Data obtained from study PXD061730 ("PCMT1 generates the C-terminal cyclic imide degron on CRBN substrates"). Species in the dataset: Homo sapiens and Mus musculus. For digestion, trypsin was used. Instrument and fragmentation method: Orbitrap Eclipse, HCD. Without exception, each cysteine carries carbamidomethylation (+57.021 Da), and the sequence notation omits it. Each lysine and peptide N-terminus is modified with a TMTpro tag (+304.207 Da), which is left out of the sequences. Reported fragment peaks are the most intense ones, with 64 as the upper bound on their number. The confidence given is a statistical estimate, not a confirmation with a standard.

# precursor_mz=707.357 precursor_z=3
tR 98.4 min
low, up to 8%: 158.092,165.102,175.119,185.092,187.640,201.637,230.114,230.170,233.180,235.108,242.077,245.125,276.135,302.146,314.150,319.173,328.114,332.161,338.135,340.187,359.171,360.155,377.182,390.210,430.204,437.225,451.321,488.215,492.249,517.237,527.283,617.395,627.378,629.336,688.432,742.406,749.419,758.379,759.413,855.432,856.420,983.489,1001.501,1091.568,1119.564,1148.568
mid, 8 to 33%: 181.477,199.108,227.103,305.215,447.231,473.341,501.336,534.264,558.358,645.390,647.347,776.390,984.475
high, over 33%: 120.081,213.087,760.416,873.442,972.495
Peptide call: PVGSDPDFQPELSGAGSR
Match probability: 0.99
Next best: -
PTMs: only the fixed ones
Chemical formula: C85[13C]7H143N23[15N]2O32
Neutral mass: 2119.049 Da
Residues the ladder does not order: P1-V2, P6-D7, G16-S17
Fragment ions: 120.081 immonium F, 158.092 y1-NH3, 175.119 y1, 185.092 int. DP-CO, 199.108 int. PE-CO, 213.087 int. DP, 227.103 int. PE, 245.125 y2-NH3, 276.135 int. FQ, 302.146 y3-NH3, 305.215 intact tag, 319.173 y3, 328.114 int. DPD, 340.187 int. PEL, 360.155 int. PDF, 390.210 y4, 430.204 y5-NH3, 437.225 y9(2+), 447.231 y5, 473.341 a2, 488.215 int. PDFQ, 492.249 y10-H2O(2+), 501.336 b2, 517.237 y6-NH3, 534.264 y6, 558.358 b3, 617.395 a4, 627.378 b4-H2O, 629.336 y7-H2O, 645.390 b4, 647.347 y7, 742.406 b5-H2O, 758.379 y8-H2O, 760.416 b5, 776.390 y8, 855.432 y9-H2O, 856.420 y9-NH3, 873.442 y9, 972.495 b7, 983.489 y10-H2O, 984.475 y10-NH3, 1001.501 y10, 1091.568 a8, 1119.564 b8, 1148.568 y11